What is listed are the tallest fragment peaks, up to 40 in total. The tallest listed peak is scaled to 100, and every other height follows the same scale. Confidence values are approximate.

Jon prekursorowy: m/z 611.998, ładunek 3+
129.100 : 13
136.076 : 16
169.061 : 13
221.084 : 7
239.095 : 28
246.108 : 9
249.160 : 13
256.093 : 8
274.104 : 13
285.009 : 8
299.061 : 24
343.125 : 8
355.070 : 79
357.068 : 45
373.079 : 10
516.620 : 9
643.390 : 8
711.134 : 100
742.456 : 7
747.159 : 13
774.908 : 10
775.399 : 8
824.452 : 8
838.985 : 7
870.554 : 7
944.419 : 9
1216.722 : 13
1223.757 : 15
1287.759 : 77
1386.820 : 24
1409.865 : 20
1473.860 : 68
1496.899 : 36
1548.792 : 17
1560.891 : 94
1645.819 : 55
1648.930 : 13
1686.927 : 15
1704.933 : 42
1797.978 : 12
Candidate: (ac)-SGSSSVAAM(ox)KKVVQQLR
Confidence: very strong, 99%
Mods: acetylation on the N-terminus and oxidation on M9 | Matched intensity: 49% | Protein: Guanine nucleotide-binding protein G(I)/G(S)/G(O) subunit gamma-5 (GNG5, P63218)
Identified fragments:
129.100 : 13 unknown
136.076 : 16 unknown
169.061 : 13 b2-H2O
221.084 : 7 unknown
239.095 : 28 unknown
246.108 : 9 a3
249.160 : 13 unknown
256.093 : 8 b3-H2O
274.104 : 13 b3
285.009 : 8 unknown
299.061 : 24 unknown
343.125 : 8 b4-H2O
355.070 : 79 unknown
357.068 : 45 unknown
373.079 : 10 unknown
516.620 : 9 unknown
643.390 : 8 y5
711.134 : 100 unknown
742.456 : 7 y6
747.159 : 13 unknown
774.908 : 10 unknown
775.399 : 8 unknown
824.452 : 8 unknown
838.985 : 7 unknown
870.554 : 7 y7
944.419 : 9 unknown
1216.722 : 13 y10
1223.757 : 15 y11-CH4SO
1287.759 : 77 y11
1386.820 : 24 y12
1409.865 : 20 y13-CH4SO
1473.860 : 68 y13
1496.899 : 36 y14-CH4SO
1548.792 : 17 unknown
1560.891 : 94 y14
1645.819 : 55 unknown
1648.930 : 13 unknown
1686.927 : 15 y16-H2O
1704.933 : 42 y16
1797.978 : 12 unknown

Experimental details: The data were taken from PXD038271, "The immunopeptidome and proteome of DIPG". Origin (species): Homo sapiens. Experimental condition: strain: SU-DIPG35; material: cultured cells; health: diffuse intrinsic pontine glioma; medium: tumor stem medium; extract: HLA-A2 peptide pull-down (BB7.2); method: Q Exactive Plus, nanoLC-MS/MS DDA. The experiment did not involve protease digestion of the sample.